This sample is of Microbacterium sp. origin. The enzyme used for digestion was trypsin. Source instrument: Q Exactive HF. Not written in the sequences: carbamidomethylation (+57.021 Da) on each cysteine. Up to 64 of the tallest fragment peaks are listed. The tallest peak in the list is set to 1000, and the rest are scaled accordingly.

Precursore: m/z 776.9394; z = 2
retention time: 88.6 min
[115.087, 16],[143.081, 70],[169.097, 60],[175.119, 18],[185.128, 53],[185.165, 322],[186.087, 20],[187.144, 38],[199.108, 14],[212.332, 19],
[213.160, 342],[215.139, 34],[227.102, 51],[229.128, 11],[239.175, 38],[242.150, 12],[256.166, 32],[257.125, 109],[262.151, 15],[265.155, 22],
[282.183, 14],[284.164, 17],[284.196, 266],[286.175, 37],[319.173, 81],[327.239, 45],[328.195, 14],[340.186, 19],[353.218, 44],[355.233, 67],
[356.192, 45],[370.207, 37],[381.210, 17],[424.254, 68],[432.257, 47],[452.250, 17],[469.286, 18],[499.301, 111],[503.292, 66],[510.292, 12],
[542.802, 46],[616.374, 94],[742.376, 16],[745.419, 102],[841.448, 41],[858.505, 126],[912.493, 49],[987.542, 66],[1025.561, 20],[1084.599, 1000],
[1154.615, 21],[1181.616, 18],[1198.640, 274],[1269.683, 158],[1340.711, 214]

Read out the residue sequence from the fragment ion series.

Precursor record: m/z 776.9394 | charge 2+ | neutral mass 1551.864 Da.

For the y series, read from the C-terminus and start from water plus a proton (19.018):
y1 175.119: +156.101 = R
y2 262.151: +87.032 = S
y3 319.173: +57.022 = G
y4 432.257: +113.084 = L/I
y5 503.292: +71.035 = A
y6 616.374: +113.082 = L/I
y7 745.419: +129.045 = E
y8 858.505: +113.086 = L/I
y9 987.542: +129.037 = E
y10 1084.599: +97.057 = P
y11 1198.640: +114.041 = N
y12 1269.683: +71.043 = A
y13 1340.711: +71.028 = A
Whole peptide (MH+) minus the last y ion: 212.16 = perhaps L/I + V (order unknown)

b ladder as read from the N-terminus, with a proton (1.007) as the base:
b2 213.160: +212.153 = perhaps L/I + V (order unknown)
b3 284.196: +71.036 = A
b4 355.233: +71.037 = A

From these steps alone: [gap 212.153]AANPELELALGSR. L stands for leucine or isoleucine, which have the same mass.

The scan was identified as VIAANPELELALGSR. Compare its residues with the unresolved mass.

212.153 Da is VI, whose residues add up to 212.152.
Whole peptide: calculated 1551.862 Da, measured 1551.864.

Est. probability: 0.99
Ion assignments:
* 1084.599 = y10
* 213.160 = b2
* 185.165 = a2
* 1198.640 = y11
* 284.196 = b3
* 1340.711 = y13
* 1269.683 = y12
* 858.505 = y8
* 257.125 = internal AAN
* 745.419 = y7
* 616.374 = y6
* 319.173 = y3
* 143.081 = internal AA
* 355.233 = b4
* 987.542 = y9
* 503.292 = y5
* 185.128 = internal IA
* 227.102 = internal PE
* 432.257 = y4
* 542.802 = y10^2
* 327.239 = a4
* 370.207 = internal IAAN
* 256.166 = internal IAA
* 186.087 = internal AN
* 340.186 = internal PEL
* 1181.616 = y11-NH3
* 175.119 = y1
* 452.250 = b5-NH3
* 115.087 = internal AA-CO
* 262.151 = y2
* 199.108 = internal PE-CO
* 242.150 = internal ALG